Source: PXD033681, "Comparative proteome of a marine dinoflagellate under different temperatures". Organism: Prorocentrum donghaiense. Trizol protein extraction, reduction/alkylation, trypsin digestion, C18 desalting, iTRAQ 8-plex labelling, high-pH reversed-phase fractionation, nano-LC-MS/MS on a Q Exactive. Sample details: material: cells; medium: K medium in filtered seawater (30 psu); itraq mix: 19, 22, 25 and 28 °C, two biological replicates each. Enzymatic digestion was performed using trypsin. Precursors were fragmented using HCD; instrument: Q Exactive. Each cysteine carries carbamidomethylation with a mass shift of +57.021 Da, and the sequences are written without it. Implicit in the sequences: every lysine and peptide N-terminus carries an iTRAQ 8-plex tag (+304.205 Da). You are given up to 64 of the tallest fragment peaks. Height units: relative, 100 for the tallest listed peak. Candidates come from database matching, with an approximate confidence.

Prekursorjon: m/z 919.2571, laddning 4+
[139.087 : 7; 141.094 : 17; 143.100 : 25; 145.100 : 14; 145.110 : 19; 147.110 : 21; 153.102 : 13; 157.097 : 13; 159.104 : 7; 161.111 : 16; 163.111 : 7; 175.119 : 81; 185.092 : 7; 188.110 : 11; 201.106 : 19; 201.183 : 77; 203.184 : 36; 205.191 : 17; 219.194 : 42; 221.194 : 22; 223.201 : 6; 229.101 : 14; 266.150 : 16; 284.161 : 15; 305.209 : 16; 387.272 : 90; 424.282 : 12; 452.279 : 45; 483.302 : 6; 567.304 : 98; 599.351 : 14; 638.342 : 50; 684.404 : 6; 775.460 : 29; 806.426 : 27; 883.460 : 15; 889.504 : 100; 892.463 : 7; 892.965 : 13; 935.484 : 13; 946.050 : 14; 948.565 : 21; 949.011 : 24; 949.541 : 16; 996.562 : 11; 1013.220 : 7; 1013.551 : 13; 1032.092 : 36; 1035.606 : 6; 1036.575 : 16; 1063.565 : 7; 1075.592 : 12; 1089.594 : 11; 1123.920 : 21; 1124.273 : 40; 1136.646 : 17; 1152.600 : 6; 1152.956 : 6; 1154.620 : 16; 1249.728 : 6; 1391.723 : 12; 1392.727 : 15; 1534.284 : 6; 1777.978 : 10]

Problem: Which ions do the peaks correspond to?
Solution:
m/z 157.097: int. SP-CO
m/z 175.119: y1
m/z 185.092: int. SP
m/z 387.272: y3
m/z 424.282: a1
m/z 452.279: b1
m/z 483.302: y8(2+)
m/z 567.304: b2
m/z 599.351: y5
m/z 638.342: b3
m/z 684.404: b7(2+)
m/z 806.426: b5
m/z 883.460: b11-H2O(2+)
m/z 889.504: y16(2+)
m/z 892.463: b11(2+)
m/z 892.965: b11(2+) M+1
m/z 935.484: b6
m/z 946.050: y17(2+)
m/z 948.565: y8-NH3
m/z 949.011: b12(2+)
m/z 996.562: y18(2+)
m/z 1032.092: y19(2+)
m/z 1035.606: y9-NH3
m/z 1036.575: y26(3+)
m/z 1089.594: y20(2+)
m/z 1136.646: y10-NH3
m/z 1249.728: y11-NH3
m/z 1777.978: y16

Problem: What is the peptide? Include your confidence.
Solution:
* FDAPAEKEDATIPM(+15.99)PAVLTSPLRPDLVR (90%)
* FDAPAEKEDATIPMP(+15.99)AVLTSPLRPDLVR (10%)
The doubt is over which residue is modified.

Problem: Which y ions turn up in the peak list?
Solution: y1, y3, y5, y8, y16, y17, y18, y19, y20 and y26.

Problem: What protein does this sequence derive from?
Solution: Large ribosomal subunit protein uL4 C-terminal domain-containing protein (PCOR1329_LOCUS18157, A0ABN9R6W0, Prorocentrum cordatum), residues 13 to 40.

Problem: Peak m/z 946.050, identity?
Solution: The ion at m/z 946.050 is y17(2+), corresponding to the last 17 residues (IPMPAVLTSPLRPDLVR), charge 2+.